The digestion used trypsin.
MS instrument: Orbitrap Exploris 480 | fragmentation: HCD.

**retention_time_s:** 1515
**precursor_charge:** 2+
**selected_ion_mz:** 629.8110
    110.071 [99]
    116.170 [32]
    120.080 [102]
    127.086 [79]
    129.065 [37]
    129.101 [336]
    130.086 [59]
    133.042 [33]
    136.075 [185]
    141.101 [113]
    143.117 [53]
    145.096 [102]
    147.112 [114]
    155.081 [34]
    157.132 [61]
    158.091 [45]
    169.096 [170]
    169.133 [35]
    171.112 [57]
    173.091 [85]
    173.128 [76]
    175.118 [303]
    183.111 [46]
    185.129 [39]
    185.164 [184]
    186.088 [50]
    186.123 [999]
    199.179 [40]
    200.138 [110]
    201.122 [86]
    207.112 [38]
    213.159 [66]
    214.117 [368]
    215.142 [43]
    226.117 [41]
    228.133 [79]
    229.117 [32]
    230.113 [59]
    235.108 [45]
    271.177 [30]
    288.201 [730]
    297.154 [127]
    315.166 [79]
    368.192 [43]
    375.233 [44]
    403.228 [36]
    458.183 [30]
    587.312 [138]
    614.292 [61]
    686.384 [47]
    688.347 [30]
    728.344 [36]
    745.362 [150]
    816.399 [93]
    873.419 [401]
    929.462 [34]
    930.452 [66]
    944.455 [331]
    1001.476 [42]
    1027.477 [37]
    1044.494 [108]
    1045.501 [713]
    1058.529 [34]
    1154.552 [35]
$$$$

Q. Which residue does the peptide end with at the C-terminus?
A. That is arginine (R).

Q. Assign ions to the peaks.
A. 175.118 -> y1 +R | 288.201 -> y2 +I | 403.228 -> y3 +D | 745.362 -> y6 +NPM | 816.399 -> y7 +A | 873.419 -> y8 +G | 944.455 -> y9 +A | 1045.501 -> y10 +T | 214.117 -> b2 +NV | 315.166 -> b3 +T | 158.091 -> y1-NH3 | 271.177 -> y2-NH3 | 614.292 -> y5-NH3 | 297.154 -> b3-H2O | 368.192 -> b4-H2O | 186.123 -> a2 | 129.065 -> AG internal | 145.096 -> TA-CO internal | 155.081 -> TA-H2O internal | 173.091 -> TA internal | 173.128 -> VT-CO internal | 183.111 -> VT-H2O internal | 186.088 -> AN internal | 201.122 -> VT internal | 229.117 -> DI internal | 230.113 -> TAG internal

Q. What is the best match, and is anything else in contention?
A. {"NVTAGANPMDIR": 0.99}

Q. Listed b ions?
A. b2 and b3.

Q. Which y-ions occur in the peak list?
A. y1, y2, y3, y6, y7, y8, y9 and y10.

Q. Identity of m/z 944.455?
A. The signal at m/z 944.455 corresponds to y9, namely the last 9 residues (AGANPMDIR), charge 1+.

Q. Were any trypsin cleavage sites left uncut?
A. Zero.